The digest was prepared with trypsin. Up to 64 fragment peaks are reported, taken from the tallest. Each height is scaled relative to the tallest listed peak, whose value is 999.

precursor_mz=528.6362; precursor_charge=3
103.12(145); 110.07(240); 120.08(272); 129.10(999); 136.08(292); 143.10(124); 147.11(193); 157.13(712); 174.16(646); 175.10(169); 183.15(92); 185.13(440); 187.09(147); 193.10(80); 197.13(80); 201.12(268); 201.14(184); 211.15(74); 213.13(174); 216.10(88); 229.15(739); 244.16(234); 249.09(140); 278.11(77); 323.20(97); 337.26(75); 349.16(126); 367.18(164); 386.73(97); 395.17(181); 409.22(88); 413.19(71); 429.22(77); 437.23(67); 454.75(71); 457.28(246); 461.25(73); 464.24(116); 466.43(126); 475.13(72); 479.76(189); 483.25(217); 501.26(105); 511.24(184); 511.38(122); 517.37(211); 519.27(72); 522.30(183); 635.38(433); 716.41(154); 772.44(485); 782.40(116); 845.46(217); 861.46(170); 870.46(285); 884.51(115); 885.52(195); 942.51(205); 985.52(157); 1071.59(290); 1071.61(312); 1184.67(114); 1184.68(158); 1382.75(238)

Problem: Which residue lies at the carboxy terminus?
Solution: Arginine, i.e. R.

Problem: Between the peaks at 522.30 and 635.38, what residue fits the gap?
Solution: The residue mass of leucine or isoleucine (L/I) is 113.08, which matches the gap of 113.08.

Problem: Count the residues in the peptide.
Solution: The peptide is 14 residues long.

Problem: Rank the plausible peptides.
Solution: LAQSLGELHLLYAR (99%)

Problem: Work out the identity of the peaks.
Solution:
  110.07 Imm-H
  136.08 Imm-Y
  157.13 a2+
  386.73 y6++
  409.22 y3+
  522.30 y4+
  635.38 y5+
  772.44 y6+
  885.52 y7+
  1071.59 y9+
  1184.68 y10+
  1382.75 y12-NH3+

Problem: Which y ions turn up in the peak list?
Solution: y3, y4, y5, y6, y7, y9 and y10.

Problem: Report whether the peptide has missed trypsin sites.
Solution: Missed sites: 0.

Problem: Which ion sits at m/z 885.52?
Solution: The ion y7+ gives the peak at m/z 885.52; it corresponds to the last 7 residues (LHLLYAR), charge 1+.